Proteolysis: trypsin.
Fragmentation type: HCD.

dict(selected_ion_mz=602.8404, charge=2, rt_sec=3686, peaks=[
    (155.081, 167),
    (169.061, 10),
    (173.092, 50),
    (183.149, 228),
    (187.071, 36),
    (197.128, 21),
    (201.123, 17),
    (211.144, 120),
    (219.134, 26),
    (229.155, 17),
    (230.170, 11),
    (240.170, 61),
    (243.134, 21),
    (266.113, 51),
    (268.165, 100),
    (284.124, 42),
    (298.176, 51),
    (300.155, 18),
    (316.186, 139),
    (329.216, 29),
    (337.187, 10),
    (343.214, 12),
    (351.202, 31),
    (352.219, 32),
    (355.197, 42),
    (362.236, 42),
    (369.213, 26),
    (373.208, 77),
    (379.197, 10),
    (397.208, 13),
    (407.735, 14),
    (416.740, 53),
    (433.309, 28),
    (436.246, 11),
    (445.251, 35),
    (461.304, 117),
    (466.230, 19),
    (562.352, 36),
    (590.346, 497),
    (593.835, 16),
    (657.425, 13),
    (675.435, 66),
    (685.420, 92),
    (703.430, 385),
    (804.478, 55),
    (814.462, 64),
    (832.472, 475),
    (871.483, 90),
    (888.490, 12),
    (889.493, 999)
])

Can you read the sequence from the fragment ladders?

The precursor m/z of 602.8404 at charge 2+ translates to a neutral mass of 1203.666 Da.

The y series is read from the C-terminus and starts from water plus a proton (19.018):
y2 219.134: +200.116 = possibly L/I + S, or T + V
y3 316.186: +97.052 = P
y4 373.208: +57.022 = G
Beyond the last y ion, up to the whole peptide (MH+): 831.47 = residues not identified by this step

Series: b; read from: N-terminus; start: a proton (1.007):
b1 362.236: +361.229 = G with the terminal +304.21
b2 461.304: +99.068 = V
b3 590.346: +129.042 = E
b4 703.430: +113.084 = L/I
b5 832.472: +129.042 = E
b6 889.493: +57.021 = G
Last b ion to whole peptide (MH+, less water): 297.17 = residues not identified by this step

What the steps support is [+304.2071]-GVELEGP(200.116 Da); they leave the rest open. L = Leu or Ile.

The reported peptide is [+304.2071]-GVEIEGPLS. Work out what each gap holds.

- LS: calculated 200.116, observed 200.116
Total: 1203.667 Da calculated, 1203.666 Da from the precursor.

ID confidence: 0.99
Identified fragments:
int GP	155.081
int EG-H2O	169.061
int PL-CO	183.149
int EG	187.071
y2-H2O+	201.123
int PL	211.144
y2+	219.134
int EI	243.134
int EGP-H2O	266.113
int GPL	268.165
int EGP	284.124
y3-H2O+	298.176
int IEG	300.155
y3+	316.186
y4-H2O+	355.197
b1+	362.236
y4+	373.208
int IEGP	397.208
a2+	433.309
b2+	461.304
a3+	562.352
b3+	590.346
prec-H2O++	593.835
a4+	675.435
b4-H2O+	685.420
b4+	703.430
a5+	804.478
b5-H2O+	814.462
b5+	832.472
b6-H2O+	871.483
b6+	889.493